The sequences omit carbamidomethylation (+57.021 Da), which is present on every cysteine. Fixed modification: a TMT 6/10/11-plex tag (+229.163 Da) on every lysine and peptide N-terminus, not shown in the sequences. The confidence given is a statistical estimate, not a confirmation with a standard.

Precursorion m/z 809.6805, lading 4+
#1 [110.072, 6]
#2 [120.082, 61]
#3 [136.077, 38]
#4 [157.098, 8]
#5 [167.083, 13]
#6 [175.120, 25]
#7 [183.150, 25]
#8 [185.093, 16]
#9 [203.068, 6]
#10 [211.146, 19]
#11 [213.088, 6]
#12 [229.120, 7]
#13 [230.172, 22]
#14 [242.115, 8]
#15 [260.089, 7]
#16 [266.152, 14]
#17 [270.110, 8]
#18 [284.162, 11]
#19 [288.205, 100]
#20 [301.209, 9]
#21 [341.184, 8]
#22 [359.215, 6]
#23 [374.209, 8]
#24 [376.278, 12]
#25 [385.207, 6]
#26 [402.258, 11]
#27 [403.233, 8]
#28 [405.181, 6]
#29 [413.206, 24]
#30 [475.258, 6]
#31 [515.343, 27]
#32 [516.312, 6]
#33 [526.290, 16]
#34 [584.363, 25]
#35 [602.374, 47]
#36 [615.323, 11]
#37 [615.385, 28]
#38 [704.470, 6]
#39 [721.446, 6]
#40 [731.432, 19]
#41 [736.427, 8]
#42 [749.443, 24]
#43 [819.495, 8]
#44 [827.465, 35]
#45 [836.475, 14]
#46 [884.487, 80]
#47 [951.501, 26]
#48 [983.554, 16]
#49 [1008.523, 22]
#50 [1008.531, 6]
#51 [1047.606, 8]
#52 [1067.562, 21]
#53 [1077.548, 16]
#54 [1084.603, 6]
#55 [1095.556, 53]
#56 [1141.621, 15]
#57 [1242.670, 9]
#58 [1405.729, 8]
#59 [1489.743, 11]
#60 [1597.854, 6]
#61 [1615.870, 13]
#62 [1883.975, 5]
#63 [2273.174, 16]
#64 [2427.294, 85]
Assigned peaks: 175.120 -> y1+ +R; 288.205 -> y2+ +I; 403.233 -> y3+ +D; 516.312 -> y4+ +I; 615.385 -> y5+ +V; 827.465 -> y7+ +PD; 884.487 -> y8+ +G; 983.554 -> y9+ +V; 1084.603 -> y10+ +T; 1141.621 -> y11+ +G; 1242.670 -> y12+ +T; 1405.729 -> y13+ +Y; 1615.870 -> y15+ +PI; 301.209 -> b1+ +A; 402.258 -> b2+ +T; 515.343 -> b3+ +L; 602.374 -> b4+ +S; 749.443 -> b5+ +F; 836.475 -> b6+ +S; 951.501 -> b7+ +D; 1008.523 -> b8+ +G; 1095.556 -> b9+ +S; 1067.562 -> y10-NH3+; 1597.854 -> y15-H2O+; 584.363 -> b4-H2O+; 731.432 -> b5-H2O+; 1077.548 -> b9-H2O+; 1489.743 -> b13-H2O+; 721.446 -> a5+; 157.098 -> internal-VG; 167.083 -> internal-SP-H2O; 183.150 -> internal-LP-CO; 185.093 -> internal-SP; 203.068 -> internal-SD; 211.146 -> internal-LP; 213.088 -> internal-PD; 229.120 -> internal-VE; 242.115 -> internal-GSP; 260.089 -> internal-SDG; 266.152 -> internal-PSV-H2O; 270.110 -> internal-GPD; 284.162 -> internal-PSV; 374.209 -> internal-PIY; 413.206 -> internal-PSVE; 475.258 -> internal-PIYT; 526.290 -> internal-PSVEL; 120.082 -> immonium F; 136.077 -> immonium Y; 230.172 -> intact tag
First choice: ATLSFSDGSPSVELPIYTGTVGPDVIDIR
Posterior probability: 99%
Modified residues: only the fixed ones | Elemental formula: C142[13C]4H232N33[15N]O48 | Matched intensity: 84% | Bonds covered: 22 of 28 | Protein match: Citrate synthase (cisY, Q0K8G2) | Taxon: Cupriavidus necator | Precursor neutral mass: 3234.693 Da | Order not shown by the fragments: P10-L14, P15-I16, P23-D24

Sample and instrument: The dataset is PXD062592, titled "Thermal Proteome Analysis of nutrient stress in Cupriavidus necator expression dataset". In terms of species, the sample is from Cupriavidus necator H16. Experimental condition: strain: H16; material: cells. The digesting enzyme was trypsin. Mass spectrometer: Q Exactive. Multiply charged fragments may be listed at their singly charged m/z, since the data were charge-deconvoluted.